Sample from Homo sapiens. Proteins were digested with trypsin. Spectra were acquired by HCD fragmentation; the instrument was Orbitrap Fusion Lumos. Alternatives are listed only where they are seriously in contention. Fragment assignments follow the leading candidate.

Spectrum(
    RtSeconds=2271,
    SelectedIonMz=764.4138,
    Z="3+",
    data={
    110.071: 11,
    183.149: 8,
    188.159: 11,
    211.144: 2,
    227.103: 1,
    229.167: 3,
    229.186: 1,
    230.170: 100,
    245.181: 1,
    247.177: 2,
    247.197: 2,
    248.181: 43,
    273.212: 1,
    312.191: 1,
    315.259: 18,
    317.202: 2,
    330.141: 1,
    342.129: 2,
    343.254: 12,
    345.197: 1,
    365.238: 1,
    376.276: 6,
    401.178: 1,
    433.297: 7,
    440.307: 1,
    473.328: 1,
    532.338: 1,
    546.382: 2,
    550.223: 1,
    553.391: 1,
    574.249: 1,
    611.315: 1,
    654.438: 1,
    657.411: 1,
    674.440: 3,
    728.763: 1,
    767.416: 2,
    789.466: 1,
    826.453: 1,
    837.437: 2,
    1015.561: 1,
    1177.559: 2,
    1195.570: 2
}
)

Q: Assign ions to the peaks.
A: y1 +K(tmt) 376.28, y2 +G 433.30, y3 +L 546.38, y4 +Q 674.44, y5 +D 789.47, y7 +PE 1015.56, b1 +(tmt)-I 343.25, b2 +P 440.31, b3 +I 553.39, b4 +T 654.44, y4-NH3 657.41, a1 315.26, int(PIT) 312.19, int(TGGN) 330.14, int(PED) 342.13, cleaved tag 230.17

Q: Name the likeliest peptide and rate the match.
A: (tmt)-IPITGGNARS(ph)PEDQLGK(tmt) (firm)

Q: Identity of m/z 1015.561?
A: The ion observed at m/z 1015.561 is y7. It represents the last 7 residues (PEDQLGK), charge 1+.

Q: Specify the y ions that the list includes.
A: y1, y2, y3, y4, y5 and y7.

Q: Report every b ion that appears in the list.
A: b1, b2, b3 and b4.